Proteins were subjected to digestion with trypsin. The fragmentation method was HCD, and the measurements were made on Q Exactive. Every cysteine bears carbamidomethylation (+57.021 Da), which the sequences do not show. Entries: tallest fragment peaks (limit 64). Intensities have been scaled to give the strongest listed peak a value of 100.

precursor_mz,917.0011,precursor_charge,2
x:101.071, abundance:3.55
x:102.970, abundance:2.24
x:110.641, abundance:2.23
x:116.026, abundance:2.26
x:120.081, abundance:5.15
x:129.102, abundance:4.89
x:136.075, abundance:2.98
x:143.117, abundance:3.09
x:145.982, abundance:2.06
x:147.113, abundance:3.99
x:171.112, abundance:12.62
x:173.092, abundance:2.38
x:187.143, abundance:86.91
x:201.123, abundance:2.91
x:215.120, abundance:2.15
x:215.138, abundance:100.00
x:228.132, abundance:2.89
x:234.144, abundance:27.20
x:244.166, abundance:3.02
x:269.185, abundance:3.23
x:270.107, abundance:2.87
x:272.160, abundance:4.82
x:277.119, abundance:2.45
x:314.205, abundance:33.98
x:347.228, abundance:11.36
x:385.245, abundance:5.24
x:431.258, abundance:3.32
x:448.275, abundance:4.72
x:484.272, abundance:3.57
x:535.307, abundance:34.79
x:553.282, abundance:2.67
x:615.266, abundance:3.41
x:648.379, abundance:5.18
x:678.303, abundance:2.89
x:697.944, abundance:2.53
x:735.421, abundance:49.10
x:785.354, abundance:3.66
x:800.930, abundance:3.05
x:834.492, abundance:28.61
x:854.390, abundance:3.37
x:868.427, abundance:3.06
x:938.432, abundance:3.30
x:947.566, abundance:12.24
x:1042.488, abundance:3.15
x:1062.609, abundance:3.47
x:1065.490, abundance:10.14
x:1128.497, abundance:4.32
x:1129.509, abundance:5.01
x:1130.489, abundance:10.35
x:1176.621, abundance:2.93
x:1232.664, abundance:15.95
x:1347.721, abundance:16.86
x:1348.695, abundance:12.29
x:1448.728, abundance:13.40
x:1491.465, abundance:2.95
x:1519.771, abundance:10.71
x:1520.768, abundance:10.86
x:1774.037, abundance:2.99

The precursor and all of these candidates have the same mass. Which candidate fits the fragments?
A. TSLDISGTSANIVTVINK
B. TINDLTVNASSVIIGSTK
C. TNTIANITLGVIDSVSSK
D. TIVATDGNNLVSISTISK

Answer: D

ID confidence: 99%
Assigned peaks: 129.102 y1-H2O | 143.117 internal VA-CO | 147.113 y1 | 171.112 internal VA | 173.092 internal AT | 187.143 a2 | 201.123 internal SI | 215.138 b2 | 228.132 internal NL | 234.144 y2 | 272.160 internal VAT | 314.205 b3 | 347.228 y3 | 385.245 b4 | 448.275 y4 | 535.307 y5 | 735.421 y7 | 800.930 y16-H2O^2+ | 834.492 y8 | 868.427 b9-H2O | 947.566 y9 | 1232.664 y12 | 1347.721 y13 | 1519.771 y15 | 1520.768 y15 13C